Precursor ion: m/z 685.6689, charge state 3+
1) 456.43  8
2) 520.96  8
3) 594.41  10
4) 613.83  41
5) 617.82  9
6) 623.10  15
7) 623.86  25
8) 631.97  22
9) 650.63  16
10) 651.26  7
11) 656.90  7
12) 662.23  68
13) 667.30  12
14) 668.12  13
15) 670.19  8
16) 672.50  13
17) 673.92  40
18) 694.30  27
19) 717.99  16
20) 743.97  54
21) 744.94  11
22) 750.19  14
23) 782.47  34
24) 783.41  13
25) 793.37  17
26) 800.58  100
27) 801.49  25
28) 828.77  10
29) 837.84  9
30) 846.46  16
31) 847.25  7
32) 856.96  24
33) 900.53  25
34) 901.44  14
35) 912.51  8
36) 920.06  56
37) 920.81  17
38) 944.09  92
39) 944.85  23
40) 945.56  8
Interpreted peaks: 594.41 -> y10++; 623.10 -> y5+ or b12-H2O++; 631.97 -> b12++; 651.26 -> y11++; 662.23 -> y18+++; 672.50 -> b13-H2O++; 694.30 -> y6+; 743.97 -> y13++; 782.47 -> b15-H2O++; 793.37 -> y7+; 800.58 -> y14++; 856.96 -> y15++; 900.53 -> y16++; 944.09 -> y17++
First choice: APSSLLDALEQHVAC[Methylthio]LEGR (confidence 0.99)
Modified residues: methylthio (MMTS) blocking on C15
Calculated mass: 2053.9925 Da
Precursor mass error: -3.7 ppm
Matched intensity: 54%
Source protein: ENTH domain-containing protein (BEMITA_LOCUS8148, A0A9P0AFB2)
Protein positions: 276-294
Organism: Bemisia tabaci
Stretches of unproven order: D7-A8, E10-H12, A14-R19

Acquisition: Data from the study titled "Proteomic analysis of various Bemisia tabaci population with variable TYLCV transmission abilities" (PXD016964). The sample was taken from Bemisia tabaci. Experimental condition: material: whole adult insects; medium: cotton seedlings. Protein cleavage by trypsin. Measurements were performed with LTQ Orbitrap Velos as the instrument. Fragments were measured at unit resolution, so match them within 0.5 m/z.